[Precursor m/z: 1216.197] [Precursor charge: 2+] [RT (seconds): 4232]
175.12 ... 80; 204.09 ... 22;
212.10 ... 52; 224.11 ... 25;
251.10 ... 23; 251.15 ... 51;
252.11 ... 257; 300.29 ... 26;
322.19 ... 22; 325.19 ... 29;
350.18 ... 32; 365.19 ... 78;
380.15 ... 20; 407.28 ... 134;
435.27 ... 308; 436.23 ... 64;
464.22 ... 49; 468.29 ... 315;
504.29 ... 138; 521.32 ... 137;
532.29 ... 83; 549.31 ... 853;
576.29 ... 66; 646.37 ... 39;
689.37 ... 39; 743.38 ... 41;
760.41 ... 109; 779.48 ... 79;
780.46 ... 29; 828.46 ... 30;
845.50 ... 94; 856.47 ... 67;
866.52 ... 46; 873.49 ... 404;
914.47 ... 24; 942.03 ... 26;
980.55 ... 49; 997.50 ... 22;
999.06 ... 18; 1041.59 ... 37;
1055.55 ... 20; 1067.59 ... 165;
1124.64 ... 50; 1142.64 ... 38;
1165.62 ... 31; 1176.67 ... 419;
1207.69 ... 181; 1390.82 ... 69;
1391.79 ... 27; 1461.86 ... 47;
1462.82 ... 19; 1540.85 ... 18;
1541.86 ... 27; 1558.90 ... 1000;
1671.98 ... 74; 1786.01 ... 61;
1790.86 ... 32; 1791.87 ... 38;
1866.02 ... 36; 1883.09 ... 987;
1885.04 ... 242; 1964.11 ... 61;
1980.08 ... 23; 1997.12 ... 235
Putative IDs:
- LAIHNPNLPATLPVNSPTLPPVR (prob. 0.99)
Theoretical neutral mass: 2430.3747 Da | Intensity explained: 88% | Backbone bonds with an ion: 15 of 22 | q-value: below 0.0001 | From protein: Krueppel-like factor 5 (Klf5, Q9Z0Z7) | Residues: 325-347 | Measured neutral mass: 2430.379 Da | Residues whose order the peaks leave open: L1-I3, P13-V14, P17-L19, P20-V22
What each peak is:
- 175.12: y1
- 212.10: internal-NP
- 224.11: internal-HN-CO
- 251.15: internal-IH
- 252.11: internal-HN
- 322.19: internal-AIH
- 325.19: internal-PNL
- 365.19: internal-IHN
- 407.28: a4
- 435.27: b4
- 436.23: internal-AIHN
- 468.29: y4
- 521.32: a5
- 532.29: b5-NH3
- 549.31: b5
- 646.37: b6
- 743.38: b7-NH3
- 760.41: b7
- 779.48: y7
- 845.50: a8
- 856.47: b8-NH3
- 866.52: y8
- 873.49: b8
- 942.03: y18++
- 980.55: y9
- 999.06: y19++
- 1041.59: b10
- 1067.59: y20++
- 1124.64: b11-H2O
- 1142.64: b11
- 1176.67: y11
- 1207.69: prec-NH3++
- 1390.82: y13
- 1461.86: y14
- 1541.86: y15-NH3
- 1558.90: y15
- 1671.98: y16
- 1786.01: y17
- 1866.02: y18-NH3
- 1883.09: y18
- 1964.11: b19
- 1980.08: y19-NH3
- 1997.12: y19

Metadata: The sample comes from Mus musculus. Proteins were proteolysed with trypsin. Instrument: Q Exactive HF-X, HCD.